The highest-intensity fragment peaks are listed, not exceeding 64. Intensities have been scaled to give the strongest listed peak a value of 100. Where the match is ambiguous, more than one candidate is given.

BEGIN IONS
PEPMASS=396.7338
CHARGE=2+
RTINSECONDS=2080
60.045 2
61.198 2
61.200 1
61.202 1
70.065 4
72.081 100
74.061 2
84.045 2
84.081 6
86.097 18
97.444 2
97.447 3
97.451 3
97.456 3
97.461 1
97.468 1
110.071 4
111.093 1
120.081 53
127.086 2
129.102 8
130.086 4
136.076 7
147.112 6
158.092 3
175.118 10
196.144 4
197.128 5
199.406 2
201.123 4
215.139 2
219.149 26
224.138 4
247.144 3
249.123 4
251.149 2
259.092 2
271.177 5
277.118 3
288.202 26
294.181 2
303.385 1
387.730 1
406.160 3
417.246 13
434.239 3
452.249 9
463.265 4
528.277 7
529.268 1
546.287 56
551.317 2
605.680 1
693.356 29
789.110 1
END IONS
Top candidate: QLVGTFK (90%)
Modifications: none
Theoretical neutral mass: 791.4541 Da
Error: -1.4 ppm
Matched intensity: 47%
Bond coverage: 4 of 6
Organism: Schistosoma mansoni
Neutral mass: 791.453 Da
Order not fixed by the main ion series: Q1-L2, G4-T5
What each peak is: 147.112: y1; 294.181: y2; 452.249: y4; 551.317: y5; 129.102: y1-H2O; 130.086: y1-NH3; 434.239: y4-H2O; 224.138: b2-H2O; 387.730: parent-H2O^2; 249.123: TF internal; 72.081: immonium V; 74.061: immonium T; 84.045: immonium Q-NH3; 84.081: immonium K-NH3; 86.097: immonium L/I; 120.081: immonium F

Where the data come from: Source species: Schistosoma mansoni. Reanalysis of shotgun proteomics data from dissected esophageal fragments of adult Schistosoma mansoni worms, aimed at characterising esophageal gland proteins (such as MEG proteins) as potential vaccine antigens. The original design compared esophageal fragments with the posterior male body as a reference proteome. The sample: material: esophageal fragment of adult worm; time: adult, 45 days after mouse infection. Digestion was done with trypsin. MS used: Q Exactive HF.